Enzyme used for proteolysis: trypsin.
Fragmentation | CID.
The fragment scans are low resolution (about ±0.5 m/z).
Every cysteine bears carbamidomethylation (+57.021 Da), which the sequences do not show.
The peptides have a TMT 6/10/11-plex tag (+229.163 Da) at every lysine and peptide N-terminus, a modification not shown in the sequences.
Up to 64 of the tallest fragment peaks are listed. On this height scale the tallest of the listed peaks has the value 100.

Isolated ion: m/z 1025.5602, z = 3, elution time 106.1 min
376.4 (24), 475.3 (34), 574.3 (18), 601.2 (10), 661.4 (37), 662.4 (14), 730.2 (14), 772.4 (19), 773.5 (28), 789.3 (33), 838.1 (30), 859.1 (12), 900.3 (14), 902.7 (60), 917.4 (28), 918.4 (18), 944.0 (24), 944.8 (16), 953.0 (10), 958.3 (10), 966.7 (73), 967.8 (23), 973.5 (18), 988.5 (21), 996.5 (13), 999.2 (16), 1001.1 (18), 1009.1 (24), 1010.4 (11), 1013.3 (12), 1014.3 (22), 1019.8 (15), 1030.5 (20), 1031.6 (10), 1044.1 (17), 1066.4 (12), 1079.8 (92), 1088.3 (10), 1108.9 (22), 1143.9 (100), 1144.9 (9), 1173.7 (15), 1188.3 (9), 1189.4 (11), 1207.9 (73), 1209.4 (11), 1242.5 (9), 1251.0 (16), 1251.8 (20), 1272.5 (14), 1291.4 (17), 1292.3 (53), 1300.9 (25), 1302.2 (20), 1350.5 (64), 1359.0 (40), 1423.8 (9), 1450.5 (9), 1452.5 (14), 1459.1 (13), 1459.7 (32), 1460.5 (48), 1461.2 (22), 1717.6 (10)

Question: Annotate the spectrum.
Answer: 376.4 (y1), 475.3 (y2), 574.3 (y3), 601.2 (b3), 661.4 (y4), 662.4 (y4+i), 730.2 (b4), 772.4 (y5-NH3), 773.5 (b9(2+)), 789.3 (y5), 838.1 (b10(2+)), 902.7 (b11(2+)), 917.4 (y6), 918.4 (y6+i), 944.0 (y12(2+)), 966.7 (b12(2+)), 988.5 (b6), 1019.8 (precursor-H2O(3+)), 1030.5 (y7), 1031.6 (y7+i), 1044.1 (y14(2+)), 1079.8 (b14(2+)), 1108.9 (y15(2+)), 1143.9 (b15(2+) or y8), 1188.3 (b8), 1207.9 (b16(2+)), 1251.0 (b17(2+)), 1300.9 (b18(2+)), 1302.2 (y18(2+)), 1350.5 (b19(2+)), 1359.0 (y19(2+))

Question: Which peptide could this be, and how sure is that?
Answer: ELEEEEAEKEEQLLQQSVVK
Conf.: 0.99

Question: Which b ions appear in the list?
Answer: b3, b4, b6, b8, b9, b10, b11, b12, b14, b16, b17, b18 and b19.